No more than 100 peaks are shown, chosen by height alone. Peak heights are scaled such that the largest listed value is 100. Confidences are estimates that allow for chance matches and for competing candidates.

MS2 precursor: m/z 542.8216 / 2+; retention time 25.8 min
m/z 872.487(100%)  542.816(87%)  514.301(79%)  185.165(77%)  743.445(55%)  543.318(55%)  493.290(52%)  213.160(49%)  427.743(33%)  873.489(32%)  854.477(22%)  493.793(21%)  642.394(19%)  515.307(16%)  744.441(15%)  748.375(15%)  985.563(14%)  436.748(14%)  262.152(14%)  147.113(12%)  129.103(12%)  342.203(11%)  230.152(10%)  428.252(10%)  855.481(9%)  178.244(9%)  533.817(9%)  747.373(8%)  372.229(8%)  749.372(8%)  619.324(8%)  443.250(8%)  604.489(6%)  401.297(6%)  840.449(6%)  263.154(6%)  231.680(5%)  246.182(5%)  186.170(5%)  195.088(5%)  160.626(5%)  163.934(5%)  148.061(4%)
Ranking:
1. VLETKPGNVK: 99%
Modified residues: none; Chemical formula: C48H85N13O15; Matched intensity: 71%; Bond coverage: 7 of 9; Taxon: Caenorhabditis elegans; Observed mass: 1083.629 Da; Order not fixed by the main ion series: P6-N8
Ions assigned: y1 147.113, y2 246.182, y5 514.301, y6 642.394, y7 743.445, y7++ 372.229, y8 872.487, y8++ 436.748, y9 985.563, y9++ 493.290, b2 213.160, b3 342.203, b4 443.250, y1-H2O 129.103, y8-H2O 854.477, y8-H2O++ 427.743, a2 185.165, prec-H2O++ 533.817, internal TK 230.152, a2 isotope 186.170, y9++ isotope 493.793, y5 isotope 515.307, y8-H2O isotope 855.481, y8 isotope 873.489

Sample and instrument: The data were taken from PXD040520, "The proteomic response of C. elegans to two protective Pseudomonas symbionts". Sample species: Caenorhabditis elegans. The sample: material: whole body; genotype: wild type; treatment: Escherichia coli OP50 (control); time: 12 h post L4 (young adult); medium: peptone-free medium plates. Enzymatic digestion was performed using trypsin. The instrument was Orbitrap Fusion Lumos, and the fragmentation method was HCD.